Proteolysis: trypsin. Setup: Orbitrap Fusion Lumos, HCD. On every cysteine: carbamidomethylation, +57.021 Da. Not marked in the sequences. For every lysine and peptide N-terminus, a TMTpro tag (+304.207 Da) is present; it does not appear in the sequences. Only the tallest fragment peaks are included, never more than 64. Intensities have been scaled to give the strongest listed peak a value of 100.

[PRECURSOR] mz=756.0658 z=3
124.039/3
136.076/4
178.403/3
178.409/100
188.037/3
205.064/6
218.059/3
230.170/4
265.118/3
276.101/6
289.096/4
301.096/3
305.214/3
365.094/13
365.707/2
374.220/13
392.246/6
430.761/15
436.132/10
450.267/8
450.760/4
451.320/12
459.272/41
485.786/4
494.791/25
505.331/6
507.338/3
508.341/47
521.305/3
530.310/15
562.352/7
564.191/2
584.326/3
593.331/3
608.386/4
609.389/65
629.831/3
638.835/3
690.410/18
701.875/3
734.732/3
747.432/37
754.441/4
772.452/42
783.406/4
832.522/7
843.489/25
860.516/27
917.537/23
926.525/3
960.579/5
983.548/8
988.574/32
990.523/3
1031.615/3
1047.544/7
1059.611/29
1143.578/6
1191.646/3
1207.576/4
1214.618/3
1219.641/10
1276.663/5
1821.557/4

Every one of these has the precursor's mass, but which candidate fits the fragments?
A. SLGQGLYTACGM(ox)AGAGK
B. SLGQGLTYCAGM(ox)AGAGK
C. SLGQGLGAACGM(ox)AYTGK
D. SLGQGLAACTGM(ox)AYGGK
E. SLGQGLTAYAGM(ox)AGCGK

SLGQGLGAACGM(ox)AYTGK, option C. How many b and y ions match? 8 for A, 8 for B, 19 for C, 8 for D and 8 for E.

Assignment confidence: 99%
Fragment assignments: 136.08: imm(Y) | 205.06: internal-GM(ox) | 218.06: internal-CG | 265.12: internal-YT | 276.10: internal-GM(ox)A | 289.10: internal-ACG | 305.21: cleaved tag | 365.09: internal-CGM(ox) | 392.25: b(1) | 436.13: internal-ACGM(ox) | 451.32: y(1) | 505.33: b(2) | 508.34: y(2) | 562.35: b(3) | 609.39: y(3) | 690.41: b(4) | 734.73: prec-CH4SO^3+ | 747.43: b(5) | 754.44: y(4)-H2O | 772.45: y(4) | 832.52: a(6) | 843.49: y(5) | 860.52: b(6) | 917.54: b(7) | 926.53: y(6)-CH4SO | 960.58: a(8) | 983.55: y(7)-CH4SO | 988.57: b(8) | 990.52: y(6) | 1031.62: a(9) | 1047.54: y(7) | 1059.61: b(9) | 1143.58: y(8)-CH4SO | 1191.65: a(10) | 1207.58: y(8) | 1214.62: y(9)-CH4SO | 1219.64: b(10) | 1276.66: b(11)